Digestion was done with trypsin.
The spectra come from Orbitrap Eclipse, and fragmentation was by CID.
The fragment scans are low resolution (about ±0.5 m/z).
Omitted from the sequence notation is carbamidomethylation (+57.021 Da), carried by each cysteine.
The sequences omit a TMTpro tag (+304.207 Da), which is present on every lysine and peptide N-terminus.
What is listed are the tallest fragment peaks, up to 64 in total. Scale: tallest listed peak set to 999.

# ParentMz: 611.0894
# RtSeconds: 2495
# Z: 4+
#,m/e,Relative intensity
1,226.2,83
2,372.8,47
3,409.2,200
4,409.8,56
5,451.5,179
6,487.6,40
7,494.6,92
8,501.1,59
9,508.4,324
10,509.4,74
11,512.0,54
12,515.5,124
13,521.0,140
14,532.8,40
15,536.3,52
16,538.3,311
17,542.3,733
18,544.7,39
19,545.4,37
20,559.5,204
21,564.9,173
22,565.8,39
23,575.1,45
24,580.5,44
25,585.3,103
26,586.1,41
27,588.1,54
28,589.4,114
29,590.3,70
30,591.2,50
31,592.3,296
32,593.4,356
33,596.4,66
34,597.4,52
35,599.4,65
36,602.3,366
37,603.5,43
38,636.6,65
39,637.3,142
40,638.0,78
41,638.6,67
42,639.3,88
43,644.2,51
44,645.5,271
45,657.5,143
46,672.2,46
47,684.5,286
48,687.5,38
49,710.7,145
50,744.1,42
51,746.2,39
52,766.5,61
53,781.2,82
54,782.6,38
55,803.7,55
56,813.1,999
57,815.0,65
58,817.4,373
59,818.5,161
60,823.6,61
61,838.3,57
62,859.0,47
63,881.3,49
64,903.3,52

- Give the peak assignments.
  226.2 [y1²⁺], 409.2 [b5²⁺], 451.5 [y1], 508.4 [y2], 509.4 [y2 iso1], 515.5 [b7²⁺], 542.3 [y9³⁺], 564.9 [b8²⁺], 585.3 [y10³⁺], 592.3 [b3], 637.3 [y3], 657.5 [y6²⁺], 766.5 [y4], 781.2 [b9²⁺], 813.1 [y9²⁺], 817.4 [b5], 818.5 [b5 iso1], 881.3 [y5]

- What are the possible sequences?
  TDAPQPDVKDEEGK 0.99